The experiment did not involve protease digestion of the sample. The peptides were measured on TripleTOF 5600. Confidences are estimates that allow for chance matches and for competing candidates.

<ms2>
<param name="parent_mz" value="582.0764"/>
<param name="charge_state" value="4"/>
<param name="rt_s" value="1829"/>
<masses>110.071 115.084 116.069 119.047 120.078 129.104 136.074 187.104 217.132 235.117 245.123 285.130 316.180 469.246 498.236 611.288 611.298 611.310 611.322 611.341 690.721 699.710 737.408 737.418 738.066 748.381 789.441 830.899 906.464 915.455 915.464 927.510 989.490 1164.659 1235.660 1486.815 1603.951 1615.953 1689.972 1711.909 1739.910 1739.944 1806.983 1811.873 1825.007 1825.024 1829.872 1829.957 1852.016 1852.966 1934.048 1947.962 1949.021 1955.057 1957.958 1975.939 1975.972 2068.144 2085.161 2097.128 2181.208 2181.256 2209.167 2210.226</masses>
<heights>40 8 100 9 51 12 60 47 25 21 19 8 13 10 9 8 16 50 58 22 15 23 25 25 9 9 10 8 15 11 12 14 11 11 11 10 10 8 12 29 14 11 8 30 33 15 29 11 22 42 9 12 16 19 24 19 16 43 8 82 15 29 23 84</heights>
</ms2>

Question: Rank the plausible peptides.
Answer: LPREDHLFRKFHYLPFLP (99%)

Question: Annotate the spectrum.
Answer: 116.069 = y1, 2210.226 = b17, 2097.128 = b16, 136.074 = imm Y, 120.078 = imm F, 611.310 = b5, 1852.966 = b14, 110.071 = imm H, 1825.007 = a14, 1711.909 = a13, 737.408 = b17+++, 699.710 = b16+++, 906.464 = y14-H2O++, 1739.910 = b13, 915.464 = y14++, 1829.957 = y14, 1164.659 = b9, 789.441 = y12++, 738.066 = y17+++, 748.381 = b6, 498.236 = int. PRED, 285.130 = int. FH

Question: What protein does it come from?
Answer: HLA class II histocompatibility antigen, DR alpha chain (HLA-DRA, P01903), residues 163 to 180.

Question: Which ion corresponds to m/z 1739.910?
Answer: At m/z 1739.910: b13, corresponding to the first 13 residues (LPREDHLFRKFHY), charge 1+.

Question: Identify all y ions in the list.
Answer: y1, y12, y14 and y17.